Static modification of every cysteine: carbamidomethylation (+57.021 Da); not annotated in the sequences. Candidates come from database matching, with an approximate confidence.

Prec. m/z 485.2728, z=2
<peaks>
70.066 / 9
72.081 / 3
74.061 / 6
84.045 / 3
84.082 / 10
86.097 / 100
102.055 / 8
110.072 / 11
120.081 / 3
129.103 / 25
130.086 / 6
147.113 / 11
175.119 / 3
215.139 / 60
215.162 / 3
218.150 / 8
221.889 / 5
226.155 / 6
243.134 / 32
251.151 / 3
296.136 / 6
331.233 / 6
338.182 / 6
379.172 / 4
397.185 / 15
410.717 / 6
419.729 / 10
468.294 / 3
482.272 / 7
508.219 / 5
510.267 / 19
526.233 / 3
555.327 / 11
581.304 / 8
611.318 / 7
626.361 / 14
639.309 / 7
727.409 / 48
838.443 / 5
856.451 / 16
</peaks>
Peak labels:
86.10	immonium L/I
215.14	a(2)
727.41	y(7)
243.13	b(2)
129.10	y(1)-H2O
856.45	y(8)
397.19	internal TASH
626.36	y(6)
555.33	y(5)
110.07	immonium H
147.11	y(1)
84.08	immonium K-NH3
419.73	y(8)-H2O(2+)
218.15	y(2)
102.06	immonium E
639.31	b(6)
611.32	a(6)
130.09	y(1)-NH3
296.14	internal ASH
331.23	y(3)
74.06	immonium T
338.18	internal SHI
838.44	y(8)-H2O
251.15	internal HI
468.29	y(4)
84.05	immonium E-H2O
Likeliest peptide: IETASHIAK (near certain)
Modified residues: none | Molecular formula: C42H72N12O14 | Precursor error: +2.0 ppm | Bond coverage: 8 of 8 | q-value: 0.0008 | Protein: 60S ribosomal protein L13 (BJF96_g9689, A0A2J8E699) | Protein positions: 146-154 | Precursor neutral mass: 968.531 Da

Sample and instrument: Origin (species): Verticillium dahliae JR2. Sample conditions: strain: JR2; material: mycelium; medium: potato dextrose medium; time: 72 h growth; extract: GFP-Trap affinity pull-down. The proteins had been digested by trypsin. What were the spectra measured on? Q Exactive HF. Charge deconvolution was applied to those fragments whose charge was readable.